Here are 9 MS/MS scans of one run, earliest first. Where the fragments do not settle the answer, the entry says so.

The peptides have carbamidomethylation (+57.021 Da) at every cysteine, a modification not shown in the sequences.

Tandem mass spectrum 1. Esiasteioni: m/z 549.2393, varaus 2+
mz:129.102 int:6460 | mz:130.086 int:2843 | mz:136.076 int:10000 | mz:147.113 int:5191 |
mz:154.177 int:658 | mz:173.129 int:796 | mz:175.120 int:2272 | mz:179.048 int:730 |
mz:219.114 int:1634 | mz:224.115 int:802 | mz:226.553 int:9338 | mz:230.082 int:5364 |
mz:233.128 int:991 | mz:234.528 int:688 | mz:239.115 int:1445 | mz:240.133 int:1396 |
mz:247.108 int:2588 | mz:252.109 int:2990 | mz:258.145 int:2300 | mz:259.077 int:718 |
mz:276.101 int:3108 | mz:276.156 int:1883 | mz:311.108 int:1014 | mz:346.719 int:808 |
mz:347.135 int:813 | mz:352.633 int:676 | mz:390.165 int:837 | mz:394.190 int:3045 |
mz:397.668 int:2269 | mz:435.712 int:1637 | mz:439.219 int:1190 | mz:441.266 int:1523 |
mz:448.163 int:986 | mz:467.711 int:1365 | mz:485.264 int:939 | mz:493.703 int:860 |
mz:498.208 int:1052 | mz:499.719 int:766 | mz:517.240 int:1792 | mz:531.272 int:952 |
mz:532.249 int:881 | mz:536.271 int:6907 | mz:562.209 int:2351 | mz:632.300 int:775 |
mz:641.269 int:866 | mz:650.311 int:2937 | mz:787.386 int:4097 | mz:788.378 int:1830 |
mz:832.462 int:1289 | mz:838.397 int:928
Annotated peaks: 129.10 is y1-H2O, 130.09 is y1-NH3, 136.08 is imm(Y), 147.11 is y1, 224.12 is internal HN-CO, 247.11 is b2-CH4SO, 252.11 is internal HN, 258.15 is y2-H2O, 276.16 is y2, 311.11 is b2, 390.17 is internal PYE, 394.19 is y6(2+), 435.71 is y7-CH4SO(2+), 439.22 is y3, 448.16 is b3, 467.71 is y7(2+), 498.21 is b4-CH4SO, 517.24 is precursor-CH4SO(2+), 536.27 is y4, 562.21 is b4, 632.30 is y5-H2O, 650.31 is y5, 787.39 is y6
Potential peptides: {"YM[Oxidation]HNPYEK": "99%"}
Mods: oxidation on M2
Chemical formula: C49H68N12O15S
Bond coverage: 7 of 7
Protein match: M42 family peptidase (CBS1_04255, A0ABX5QRF8)
Residues: 313-320
Species: Fervidobacterium changbaicum
Precursor neutral mass: 1096.464 Da
Order not shown by the fragments: none

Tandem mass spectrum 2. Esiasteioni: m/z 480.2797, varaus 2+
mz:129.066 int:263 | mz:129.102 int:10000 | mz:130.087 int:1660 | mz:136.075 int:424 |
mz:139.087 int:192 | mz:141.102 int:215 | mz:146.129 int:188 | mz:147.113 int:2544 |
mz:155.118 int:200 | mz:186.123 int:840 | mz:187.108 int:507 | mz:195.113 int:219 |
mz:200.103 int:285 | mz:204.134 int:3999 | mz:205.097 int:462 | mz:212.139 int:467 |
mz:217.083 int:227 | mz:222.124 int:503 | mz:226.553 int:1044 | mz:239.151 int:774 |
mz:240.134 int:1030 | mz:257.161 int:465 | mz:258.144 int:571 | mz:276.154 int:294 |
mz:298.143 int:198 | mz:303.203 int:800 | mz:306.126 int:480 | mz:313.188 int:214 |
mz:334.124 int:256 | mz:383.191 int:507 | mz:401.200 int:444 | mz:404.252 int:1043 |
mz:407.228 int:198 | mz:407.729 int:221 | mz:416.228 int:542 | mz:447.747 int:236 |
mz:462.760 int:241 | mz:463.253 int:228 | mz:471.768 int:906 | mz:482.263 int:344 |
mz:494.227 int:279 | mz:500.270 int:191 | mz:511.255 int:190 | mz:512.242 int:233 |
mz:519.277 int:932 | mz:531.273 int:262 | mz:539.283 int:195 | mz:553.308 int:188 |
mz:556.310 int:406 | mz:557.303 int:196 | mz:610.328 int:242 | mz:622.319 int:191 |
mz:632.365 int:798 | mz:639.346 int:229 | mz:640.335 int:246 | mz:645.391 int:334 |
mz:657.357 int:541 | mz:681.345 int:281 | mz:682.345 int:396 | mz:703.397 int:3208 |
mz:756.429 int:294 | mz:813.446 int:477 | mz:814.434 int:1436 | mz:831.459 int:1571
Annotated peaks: 129.10 is y1-H2O, 130.09 is y1-NH3, 147.11 is y1, 186.12 is y2-H2O, 187.11 is y2-NH3, 200.10 is internal QA, 204.13 is y2, 212.14 is b4-H2O(2+), 217.08 is internal DT, 239.15 is b2-H2O, 240.13 is b2-NH3, 257.16 is b2, 258.14 is internal TVG, 303.20 is y3, 313.19 is internal QAI, 401.20 is internal AIDT, 404.25 is y4, 407.23 is b8(2+), 416.23 is y8(2+), 471.77 is precursor-NH3(2+), 519.28 is y5, 539.28 is b5-NH3, 556.31 is b5, 632.37 is y6, 639.35 is b6-H2O, 640.34 is b6-NH3, 657.36 is b6, 703.40 is y7, 756.43 is b7, 813.45 is b8, 814.43 is y8-NH3, 831.46 is y8
Potential peptides: {"KQAIDTVGK": "99%"}
Mods: none
Chemical formula: C41H74N12O14
Bond coverage: 8 of 8
Protein match: Peptide ABC transporter ATP-binding protein (CBS1_10015, A0ABX5QU85)
Residues: 199-207
Species: Fervidobacterium changbaicum
Precursor neutral mass: 958.545 Da
Order not shown by the fragments: none

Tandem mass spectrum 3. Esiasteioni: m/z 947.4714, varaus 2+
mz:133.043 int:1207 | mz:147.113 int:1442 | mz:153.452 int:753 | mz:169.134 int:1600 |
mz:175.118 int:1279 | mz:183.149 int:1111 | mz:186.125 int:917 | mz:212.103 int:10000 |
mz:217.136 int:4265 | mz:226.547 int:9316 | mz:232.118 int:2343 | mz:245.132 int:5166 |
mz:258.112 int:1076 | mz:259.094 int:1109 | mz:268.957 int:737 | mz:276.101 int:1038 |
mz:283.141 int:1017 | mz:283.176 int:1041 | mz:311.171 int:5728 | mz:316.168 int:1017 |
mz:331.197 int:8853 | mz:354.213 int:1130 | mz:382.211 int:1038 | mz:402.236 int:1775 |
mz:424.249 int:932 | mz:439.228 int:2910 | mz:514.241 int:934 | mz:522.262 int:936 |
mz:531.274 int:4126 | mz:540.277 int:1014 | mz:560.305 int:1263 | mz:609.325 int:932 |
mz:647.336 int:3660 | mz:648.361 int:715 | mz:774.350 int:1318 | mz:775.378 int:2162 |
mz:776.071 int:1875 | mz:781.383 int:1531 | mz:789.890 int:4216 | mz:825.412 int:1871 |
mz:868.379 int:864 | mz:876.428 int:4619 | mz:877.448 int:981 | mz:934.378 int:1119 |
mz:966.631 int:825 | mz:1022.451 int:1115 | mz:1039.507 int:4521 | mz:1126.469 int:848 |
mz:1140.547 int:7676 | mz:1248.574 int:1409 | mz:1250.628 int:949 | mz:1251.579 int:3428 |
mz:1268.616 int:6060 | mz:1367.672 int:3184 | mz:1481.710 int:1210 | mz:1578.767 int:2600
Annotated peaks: 147.11 is y1, 212.10 is internal PN, 217.14 is a2, 245.13 is b2, 283.14 is internal APN, 311.17 is internal PNV, 316.17 is b3, 331.20 is y3, 382.21 is internal APNV, 402.24 is y4, 439.23 is internal PNVQ, 540.28 is internal PNVQT, 560.31 is y6, 647.34 is y7, 781.38 is y15-NH3(2+), 789.89 is y15(2+), 825.41 is y16(2+), 876.43 is y9, 1039.51 is y10, 1140.55 is y11, 1251.58 is y12-NH3, 1268.62 is y12, 1367.67 is y13, 1481.71 is y14, 1578.77 is y15
Potential peptides: {"LMAPNVQTYTQSGTAPSK": "99%"}
Mods: none
Chemical formula: C81H132N22O28S
Bond coverage: 13 of 17
Protein match: ABC transporter substrate-binding protein (CBS1_08840, A0AAE5XCU7)
Residues: 188-205
Species: Fervidobacterium changbaicum
Precursor neutral mass: 1892.928 Da
Order not shown by the fragments: L1-M2, T10-Q11, G13-T14, P16-S17

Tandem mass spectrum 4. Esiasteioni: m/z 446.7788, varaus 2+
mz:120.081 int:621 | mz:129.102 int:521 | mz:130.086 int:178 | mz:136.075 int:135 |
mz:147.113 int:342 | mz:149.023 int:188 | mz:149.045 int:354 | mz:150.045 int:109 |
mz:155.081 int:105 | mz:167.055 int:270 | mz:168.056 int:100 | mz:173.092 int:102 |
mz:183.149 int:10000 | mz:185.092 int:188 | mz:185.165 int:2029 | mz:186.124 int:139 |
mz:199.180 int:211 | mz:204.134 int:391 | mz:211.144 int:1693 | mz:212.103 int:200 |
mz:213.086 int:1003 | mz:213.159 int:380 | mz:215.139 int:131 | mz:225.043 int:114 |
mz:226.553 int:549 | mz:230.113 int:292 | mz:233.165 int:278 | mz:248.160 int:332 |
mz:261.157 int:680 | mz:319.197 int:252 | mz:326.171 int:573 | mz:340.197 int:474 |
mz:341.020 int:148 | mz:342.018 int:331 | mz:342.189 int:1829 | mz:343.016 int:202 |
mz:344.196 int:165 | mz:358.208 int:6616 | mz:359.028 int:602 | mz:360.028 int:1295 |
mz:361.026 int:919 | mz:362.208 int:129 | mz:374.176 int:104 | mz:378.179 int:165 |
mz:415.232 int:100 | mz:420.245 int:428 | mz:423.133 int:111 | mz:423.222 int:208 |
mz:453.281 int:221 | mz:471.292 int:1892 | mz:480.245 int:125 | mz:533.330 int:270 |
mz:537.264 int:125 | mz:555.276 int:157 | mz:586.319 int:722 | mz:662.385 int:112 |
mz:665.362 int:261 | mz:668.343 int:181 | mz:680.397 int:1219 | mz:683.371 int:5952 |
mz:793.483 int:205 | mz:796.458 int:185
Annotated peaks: 120.08 is imm(F), 129.10 is y1-H2O, 130.09 is y1-NH3, 147.11 is y1, 185.17 is a2, 213.16 is b2, 248.16 is y2, 319.20 is y3, 420.25 is y4, 533.33 is y5, 662.39 is y6-H2O, 680.40 is y6, 793.48 is y7
Potential peptides: {"VIFLTATK": "90%"}
Mods: none
Chemical formula: C43H73N9O11
Bond coverage: 7 of 7
Protein match: RNase adapter RapZ (CBS1_04880, A0AAE5XBB5)
Residues: 82-89
Species: Fervidobacterium changbaicum
Precursor neutral mass: 891.543 Da
Order not shown by the fragments: none

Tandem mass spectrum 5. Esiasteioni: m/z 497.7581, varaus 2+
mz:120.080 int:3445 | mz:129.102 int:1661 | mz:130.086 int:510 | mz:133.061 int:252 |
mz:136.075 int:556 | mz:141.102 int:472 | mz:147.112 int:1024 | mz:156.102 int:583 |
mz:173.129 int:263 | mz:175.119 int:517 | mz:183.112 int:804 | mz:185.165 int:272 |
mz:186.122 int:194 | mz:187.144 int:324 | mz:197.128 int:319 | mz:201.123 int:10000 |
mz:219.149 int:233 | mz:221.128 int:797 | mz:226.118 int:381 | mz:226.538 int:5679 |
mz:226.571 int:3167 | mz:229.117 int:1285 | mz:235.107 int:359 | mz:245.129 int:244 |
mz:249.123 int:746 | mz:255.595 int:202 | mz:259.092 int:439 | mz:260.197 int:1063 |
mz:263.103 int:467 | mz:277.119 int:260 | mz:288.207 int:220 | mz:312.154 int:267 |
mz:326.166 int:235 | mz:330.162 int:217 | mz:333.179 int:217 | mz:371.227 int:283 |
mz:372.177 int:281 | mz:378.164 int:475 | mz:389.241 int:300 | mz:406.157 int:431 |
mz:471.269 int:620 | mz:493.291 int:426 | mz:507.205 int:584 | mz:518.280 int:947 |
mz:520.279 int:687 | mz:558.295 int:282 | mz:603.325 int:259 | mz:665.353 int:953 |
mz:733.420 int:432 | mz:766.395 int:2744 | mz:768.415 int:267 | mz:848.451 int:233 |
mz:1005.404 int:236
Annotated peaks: 120.08 is imm(F), 129.10 is y1-H2O, 130.09 is y1-NH3, 147.11 is y1, 201.12 is a2, 221.13 is internal TF-CO, 229.12 is b2, 249.12 is internal TF, 259.09 is internal EE, 260.20 is y2, 277.12 is internal FE, 312.15 is b3-H2O, 330.16 is b3, 333.18 is y5(2+), 371.23 is y3-H2O, 372.18 is internal EEL, 378.16 is internal TFE, 389.24 is y3, 406.16 is internal FEE, 507.21 is internal TFEE, 518.28 is y4, 665.35 is y5, 766.40 is y6
Potential peptides: {"DITFEELK": "99%"}
Mods: none
Chemical formula: C45H71N9O16
Bond coverage: 6 of 7
Protein match: 4Fe-4S dicluster domain-containing protein (CBS1_07675, A0ABX5QT49)
Residues: 377-384
Species: Fervidobacterium changbaicum
Precursor neutral mass: 993.502 Da
Order not shown by the fragments: D1-I2

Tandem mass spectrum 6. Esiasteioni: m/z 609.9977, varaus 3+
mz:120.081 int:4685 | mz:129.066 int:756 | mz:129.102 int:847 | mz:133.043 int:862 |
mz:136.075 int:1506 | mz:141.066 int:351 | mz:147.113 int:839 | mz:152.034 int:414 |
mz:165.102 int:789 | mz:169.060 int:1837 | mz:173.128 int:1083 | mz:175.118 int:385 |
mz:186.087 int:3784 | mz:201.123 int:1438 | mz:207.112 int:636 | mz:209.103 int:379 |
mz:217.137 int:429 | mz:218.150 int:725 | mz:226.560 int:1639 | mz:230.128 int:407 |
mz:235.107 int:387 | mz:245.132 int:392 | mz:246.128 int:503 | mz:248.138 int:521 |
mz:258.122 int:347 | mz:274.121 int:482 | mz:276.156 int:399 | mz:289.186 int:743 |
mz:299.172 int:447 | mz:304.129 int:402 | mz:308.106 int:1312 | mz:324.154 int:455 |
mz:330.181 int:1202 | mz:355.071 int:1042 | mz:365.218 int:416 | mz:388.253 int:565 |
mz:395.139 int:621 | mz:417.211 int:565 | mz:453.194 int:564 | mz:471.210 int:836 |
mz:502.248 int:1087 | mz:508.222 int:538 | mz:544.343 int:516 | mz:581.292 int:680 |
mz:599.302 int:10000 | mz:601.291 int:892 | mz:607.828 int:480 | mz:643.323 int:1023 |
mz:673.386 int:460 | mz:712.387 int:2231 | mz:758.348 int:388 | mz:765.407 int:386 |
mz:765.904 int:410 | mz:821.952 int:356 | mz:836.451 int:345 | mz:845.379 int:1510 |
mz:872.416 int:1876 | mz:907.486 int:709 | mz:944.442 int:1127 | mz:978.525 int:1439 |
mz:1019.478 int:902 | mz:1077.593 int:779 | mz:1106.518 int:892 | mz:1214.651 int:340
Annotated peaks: 129.10 is y1-H2O, 136.08 is imm(Y), 147.11 is y1, 169.06 is b2-NH3, 186.09 is b2, 201.12 is y2-NH3, 218.15 is y2, 289.19 is y3, 299.17 is b3, 388.25 is y4, 544.34 is y6, 607.83 is y12(2+), 673.39 is y7, 765.41 is y15(2+), 765.90 is y15(2+) 13C, 821.95 is y16(2+), 836.45 is y8, 907.49 is y9, 978.53 is y10, 1077.59 is y11, 1214.65 is y12
Potential peptides: {"GQIMLAHVAAYEGVVAAK": "99%"}
Mods: none
Chemical formula: C82H134N22O23S
Bond coverage: 13 of 17
Protein match: Dihydrolipoyl dehydrogenase (lpdA, A0ABX5QR84)
Residues: 307-324
Species: Fervidobacterium changbaicum
Precursor neutral mass: 1826.971 Da
Order not shown by the fragments: G1-Q2, M4-A6, G13-V14
Looks chimeric with: LSFCLPPEEK, 2+, precursor 610.30. Ions: 276.16 is y2, 502.25 is y4, 508.22 is b4, 599.30 is y5, 712.39 is y6, 872.42 is y7, 1106.52 is y9

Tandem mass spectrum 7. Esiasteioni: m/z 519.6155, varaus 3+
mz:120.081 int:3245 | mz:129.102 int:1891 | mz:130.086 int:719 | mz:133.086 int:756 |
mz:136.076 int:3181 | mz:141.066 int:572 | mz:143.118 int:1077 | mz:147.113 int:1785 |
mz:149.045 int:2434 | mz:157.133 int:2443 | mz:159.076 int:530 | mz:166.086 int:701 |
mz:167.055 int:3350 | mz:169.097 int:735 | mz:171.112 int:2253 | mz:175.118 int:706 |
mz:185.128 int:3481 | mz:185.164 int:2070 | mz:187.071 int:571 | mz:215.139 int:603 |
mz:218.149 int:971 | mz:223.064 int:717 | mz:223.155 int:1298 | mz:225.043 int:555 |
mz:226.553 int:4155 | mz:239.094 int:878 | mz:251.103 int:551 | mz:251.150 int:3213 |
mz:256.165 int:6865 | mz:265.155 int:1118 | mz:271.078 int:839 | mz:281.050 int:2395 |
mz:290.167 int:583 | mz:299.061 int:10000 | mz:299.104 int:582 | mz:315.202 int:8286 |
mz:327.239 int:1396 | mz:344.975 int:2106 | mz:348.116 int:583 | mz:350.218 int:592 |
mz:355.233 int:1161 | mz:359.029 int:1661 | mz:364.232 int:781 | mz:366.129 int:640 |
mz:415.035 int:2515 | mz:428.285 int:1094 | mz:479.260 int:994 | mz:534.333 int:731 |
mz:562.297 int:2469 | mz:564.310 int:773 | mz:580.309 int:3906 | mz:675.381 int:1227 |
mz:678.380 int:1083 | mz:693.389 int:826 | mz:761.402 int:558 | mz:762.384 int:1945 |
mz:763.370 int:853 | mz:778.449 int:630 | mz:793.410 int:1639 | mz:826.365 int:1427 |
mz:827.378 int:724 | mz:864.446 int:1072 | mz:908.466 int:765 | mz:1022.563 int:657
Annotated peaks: 129.10 is y1-H2O, 130.09 is y1-NH3, 136.08 is imm(Y), 147.11 is y1, 218.15 is y2, 223.16 is a2, 251.15 is b2, 315.20 is y3, 348.12 is internal DSY-H2O, 364.23 is b3, 366.13 is internal DSY, 428.29 is y4, 479.26 is b4, 562.30 is b5-H2O, 580.31 is b5, 675.38 is b6-H2O, 678.38 is y6, 693.39 is b6, 793.41 is y7, 864.45 is y8
Potential peptides: {"HLLDTIADSYIPAK": "99%"}
Mods: none
Chemical formula: C71H113N17O22
Bond coverage: 11 of 13
Protein match: ABC transporter permease (CBS1_04830, A0ABX5QRX3)
Residues: 141-154
Species: Fervidobacterium changbaicum
Precursor neutral mass: 1555.825 Da
Order not shown by the fragments: H1-L2, S9-Y10

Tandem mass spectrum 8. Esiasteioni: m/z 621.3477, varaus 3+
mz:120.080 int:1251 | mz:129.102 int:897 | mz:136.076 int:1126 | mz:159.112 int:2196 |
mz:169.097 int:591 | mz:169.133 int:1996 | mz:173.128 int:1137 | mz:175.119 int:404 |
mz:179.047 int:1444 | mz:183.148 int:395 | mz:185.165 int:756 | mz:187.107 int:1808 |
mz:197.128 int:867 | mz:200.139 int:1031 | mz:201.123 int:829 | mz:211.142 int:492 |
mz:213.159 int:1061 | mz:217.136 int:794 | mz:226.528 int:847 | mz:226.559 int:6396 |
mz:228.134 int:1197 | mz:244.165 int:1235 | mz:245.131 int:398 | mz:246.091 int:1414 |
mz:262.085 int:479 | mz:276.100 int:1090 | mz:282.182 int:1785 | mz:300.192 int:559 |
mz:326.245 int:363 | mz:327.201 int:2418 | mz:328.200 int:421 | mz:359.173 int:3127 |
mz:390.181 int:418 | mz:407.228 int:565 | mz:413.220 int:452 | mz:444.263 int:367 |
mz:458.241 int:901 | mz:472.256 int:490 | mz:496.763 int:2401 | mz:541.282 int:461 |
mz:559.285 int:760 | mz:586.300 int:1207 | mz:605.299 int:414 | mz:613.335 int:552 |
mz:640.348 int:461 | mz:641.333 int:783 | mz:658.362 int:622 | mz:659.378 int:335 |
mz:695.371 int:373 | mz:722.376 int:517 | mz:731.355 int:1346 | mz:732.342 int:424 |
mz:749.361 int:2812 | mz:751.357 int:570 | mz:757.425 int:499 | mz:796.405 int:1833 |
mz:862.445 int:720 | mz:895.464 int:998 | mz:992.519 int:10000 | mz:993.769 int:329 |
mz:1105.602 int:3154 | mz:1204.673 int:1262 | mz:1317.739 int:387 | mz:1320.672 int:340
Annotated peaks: 129.10 is y1-H2O, 136.08 is imm(Y), 159.11 is a2, 169.10 is b2-H2O, 169.13 is internal PV-CO, 173.13 is internal SL-CO, 183.15 is internal IP-CO, 185.17 is internal LV-CO, 187.11 is b2, 197.13 is internal PV, 200.14 is internal NL-CO, 201.12 is internal SL, 211.14 is internal IP, 213.16 is internal LV, 217.14 is internal LM-CO, 228.13 is internal NL, 244.17 is y2, 245.13 is internal LM, 246.09 is internal MN, 262.09 is internal TC, 282.18 is b3-H2O, 300.19 is b3, 326.25 is internal LVI, 327.20 is internal NLV, 359.17 is internal LMN, 390.18 is internal TCK, 407.23 is y3, 413.22 is b4-H2O, 458.24 is internal MNLV, 472.26 is internal LMNL, 496.76 is y8(2+), 586.30 is internal PVTCK, 640.35 is b6-H2O, 641.33 is b6-NH3, 658.36 is b6, 659.38 is y11(2+), 749.36 is internal PVTCKY, 757.43 is b7, 796.41 is y6, 895.46 is y7, 992.52 is y8, 1105.60 is y9, 1204.67 is y10, 1317.74 is y11
Potential peptides: {"VSLMNLVIPVTCKYPK": "99%"}
Mods: only the fixed ones
Chemical formula: C85H144N20O22S2
Bond coverage: 10 of 15
Protein match: Sugar ABC transporter substrate-binding protein (CBS1_02555, A0ABX5QQX7)
Residues: 284-299
Species: Fervidobacterium changbaicum
Precursor neutral mass: 1861.021 Da
Order not shown by the fragments: V1-S2, M4-N5, T11-K13, P15-K16

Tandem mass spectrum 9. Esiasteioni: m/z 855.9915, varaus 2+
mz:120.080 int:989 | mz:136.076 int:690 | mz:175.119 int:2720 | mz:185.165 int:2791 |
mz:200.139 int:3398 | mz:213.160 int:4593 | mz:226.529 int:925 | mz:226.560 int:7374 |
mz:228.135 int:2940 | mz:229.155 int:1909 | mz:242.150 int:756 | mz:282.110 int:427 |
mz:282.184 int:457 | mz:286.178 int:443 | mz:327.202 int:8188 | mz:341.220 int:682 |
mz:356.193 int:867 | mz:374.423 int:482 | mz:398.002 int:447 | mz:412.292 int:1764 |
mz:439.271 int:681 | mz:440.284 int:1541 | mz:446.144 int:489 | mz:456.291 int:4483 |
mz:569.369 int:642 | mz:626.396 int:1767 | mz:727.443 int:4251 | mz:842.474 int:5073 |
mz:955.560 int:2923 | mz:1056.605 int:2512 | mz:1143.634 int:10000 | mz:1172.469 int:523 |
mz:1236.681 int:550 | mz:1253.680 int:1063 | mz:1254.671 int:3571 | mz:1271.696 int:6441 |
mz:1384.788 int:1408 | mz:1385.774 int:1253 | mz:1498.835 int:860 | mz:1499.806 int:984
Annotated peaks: 175.12 is y1, 185.17 is a2, 200.14 is internal LN-CO, 213.16 is b2, 228.14 is internal LN, 242.15 is internal IQ, 327.20 is b3, 341.22 is internal LNI, 356.19 is internal NIQ, 412.29 is a4, 439.27 is y4-NH3, 440.28 is b4, 456.29 is y4, 569.37 is y5, 626.40 is y6, 727.44 is y7, 842.47 is y8, 955.56 is y9, 1056.61 is y10, 1143.63 is y11, 1253.68 is y12-H2O, 1254.67 is y12-NH3, 1271.70 is y12, 1384.79 is y13, 1498.84 is y14
Potential peptides: {"VLNIQSTIDTGLPAIR": "70%", "VLNIQSTIDTGLPALR": "25%"}
These differ only by I and L, which have the same mass.
Precursor neutral mass: 1709.968 Da

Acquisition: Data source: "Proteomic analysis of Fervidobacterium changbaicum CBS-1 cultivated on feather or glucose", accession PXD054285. Sample from Fervidobacterium changbaicum. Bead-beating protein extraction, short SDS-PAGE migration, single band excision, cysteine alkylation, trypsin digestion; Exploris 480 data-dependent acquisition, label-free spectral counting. Recorded for this sample: strain: CBS-1; genome: CP026721. The protease here was trypsin. The mass spectrometer was Orbitrap Exploris 480.